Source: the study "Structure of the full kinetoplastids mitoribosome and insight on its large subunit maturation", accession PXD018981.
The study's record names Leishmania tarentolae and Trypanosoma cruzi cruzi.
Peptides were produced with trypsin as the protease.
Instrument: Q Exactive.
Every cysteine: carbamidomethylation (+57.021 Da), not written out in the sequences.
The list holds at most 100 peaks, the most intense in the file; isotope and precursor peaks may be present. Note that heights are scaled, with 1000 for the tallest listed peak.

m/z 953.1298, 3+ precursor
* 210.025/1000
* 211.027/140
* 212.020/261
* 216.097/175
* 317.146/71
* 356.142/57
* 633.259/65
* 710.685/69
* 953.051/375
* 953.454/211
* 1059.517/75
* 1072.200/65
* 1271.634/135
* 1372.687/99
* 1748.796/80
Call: SQTYFLPEENYITGDWTGKFFVSK (60%); else another sequence or form (40%)
Measured neutral mass: 2856.368 Da
Peaks accounted for:
b2: 216.10
b3: 317.15
internal PEE: 356.14
y18^2: 1059.52
y11: 1271.63
y12: 1372.69